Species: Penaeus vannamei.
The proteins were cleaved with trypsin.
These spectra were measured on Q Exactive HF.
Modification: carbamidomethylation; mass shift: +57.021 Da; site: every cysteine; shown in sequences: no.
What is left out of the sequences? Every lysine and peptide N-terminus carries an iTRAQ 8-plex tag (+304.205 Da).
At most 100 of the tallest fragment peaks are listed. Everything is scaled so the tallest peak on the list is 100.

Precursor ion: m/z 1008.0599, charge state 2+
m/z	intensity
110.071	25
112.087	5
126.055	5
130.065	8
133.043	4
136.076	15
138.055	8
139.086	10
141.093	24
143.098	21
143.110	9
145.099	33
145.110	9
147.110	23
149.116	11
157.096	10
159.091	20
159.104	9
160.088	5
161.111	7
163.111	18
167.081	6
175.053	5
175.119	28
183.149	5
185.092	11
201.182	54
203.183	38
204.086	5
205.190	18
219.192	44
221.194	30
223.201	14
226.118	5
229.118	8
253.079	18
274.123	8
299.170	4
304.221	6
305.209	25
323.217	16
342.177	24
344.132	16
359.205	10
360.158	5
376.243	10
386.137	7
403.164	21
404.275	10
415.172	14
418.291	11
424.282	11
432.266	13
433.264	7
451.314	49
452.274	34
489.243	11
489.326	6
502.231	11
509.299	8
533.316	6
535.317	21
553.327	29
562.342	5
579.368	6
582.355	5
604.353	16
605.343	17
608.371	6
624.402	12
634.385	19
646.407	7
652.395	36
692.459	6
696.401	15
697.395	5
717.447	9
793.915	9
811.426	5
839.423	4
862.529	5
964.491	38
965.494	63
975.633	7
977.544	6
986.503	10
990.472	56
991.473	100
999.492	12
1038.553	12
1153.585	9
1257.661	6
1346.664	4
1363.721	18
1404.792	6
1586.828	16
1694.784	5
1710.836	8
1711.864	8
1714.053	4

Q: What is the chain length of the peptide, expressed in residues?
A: Residues: 12.

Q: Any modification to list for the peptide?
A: Yes, the peptide bears deamidation on N6.

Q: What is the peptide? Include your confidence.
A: FTVPLN(deam)NIDNMK
Conf.: 98%

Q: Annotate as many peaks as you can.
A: 451.314 is y1; 652.395 is b3; 452.274 is b1; 553.327 is b2; 535.317 is b2-H2O; 634.385 is b3-H2O; 1363.721 is y9; 696.401 is y3; 624.402 is a3; 1038.553 is y6; 424.282 is a1; 1153.585 is y7; 977.544 is b6; 811.426 is y4; 582.355 is y2; 862.529 is b5

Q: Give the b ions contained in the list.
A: b1, b2, b3, b5 and b6.

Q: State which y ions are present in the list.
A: y1, y2, y3, y4, y6, y7 and y9.

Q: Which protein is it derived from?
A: I-connectin (C7M84_016128, A0A423SNX9), residues 539 to 550 (shared; other genes: 1).

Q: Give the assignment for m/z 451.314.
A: Ion y1 is the peak at m/z 451.314: the last residue (K), charge 1+.